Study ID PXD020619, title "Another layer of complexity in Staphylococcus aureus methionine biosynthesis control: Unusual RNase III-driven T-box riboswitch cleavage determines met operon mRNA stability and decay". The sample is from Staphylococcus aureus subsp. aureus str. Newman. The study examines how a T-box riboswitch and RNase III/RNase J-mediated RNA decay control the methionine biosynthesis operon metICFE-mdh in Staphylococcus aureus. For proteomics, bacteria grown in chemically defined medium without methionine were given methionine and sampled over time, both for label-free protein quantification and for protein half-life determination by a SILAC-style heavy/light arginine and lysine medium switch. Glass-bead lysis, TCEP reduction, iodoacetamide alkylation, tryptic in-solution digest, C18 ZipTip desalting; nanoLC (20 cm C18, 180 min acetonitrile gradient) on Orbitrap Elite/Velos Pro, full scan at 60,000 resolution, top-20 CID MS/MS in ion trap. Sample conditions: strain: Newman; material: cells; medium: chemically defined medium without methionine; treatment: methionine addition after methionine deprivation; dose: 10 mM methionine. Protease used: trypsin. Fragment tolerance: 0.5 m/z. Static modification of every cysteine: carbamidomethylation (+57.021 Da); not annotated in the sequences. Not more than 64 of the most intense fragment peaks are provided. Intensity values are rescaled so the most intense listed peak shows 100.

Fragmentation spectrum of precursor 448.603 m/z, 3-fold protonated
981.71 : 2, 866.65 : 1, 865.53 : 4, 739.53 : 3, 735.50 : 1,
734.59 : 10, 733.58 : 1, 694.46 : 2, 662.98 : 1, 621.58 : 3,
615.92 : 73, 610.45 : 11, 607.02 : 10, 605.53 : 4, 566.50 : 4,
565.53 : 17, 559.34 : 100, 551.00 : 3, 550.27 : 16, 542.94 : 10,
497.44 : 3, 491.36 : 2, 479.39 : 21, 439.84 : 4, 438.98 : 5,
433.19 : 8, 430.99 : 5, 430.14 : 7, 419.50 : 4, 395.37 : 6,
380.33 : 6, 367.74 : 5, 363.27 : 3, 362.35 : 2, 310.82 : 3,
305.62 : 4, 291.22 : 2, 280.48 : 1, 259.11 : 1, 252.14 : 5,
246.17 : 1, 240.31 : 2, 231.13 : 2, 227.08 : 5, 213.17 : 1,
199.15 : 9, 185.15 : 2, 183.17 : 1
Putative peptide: LLK[+8.0142]LEEMVQPK[+8.0142]
Certainty: medium
Next best: LIK[+8.0142]LEEMVQPK[+8.0142] [very low]
I/L variants: identical fragment masses.
Observed mass: 1342.787 Da
Annotation (first sequence):
- y2, 252.14
- y3, 380.33
- y4, 479.39
- y5, 610.45
- y6, 739.53
- y8, 981.71
- y8^2+, 491.36
- y9^2+, 559.34
- y10^2+, 615.92
- b5, 605.53
- b6, 734.59
- b7, 865.53
- y3-18, 362.35
- y9-18^2+, 550.27
- y10-18^2+, 607.02
- a2, 199.15
- b6 isotope, 735.50
- b7 isotope, 866.65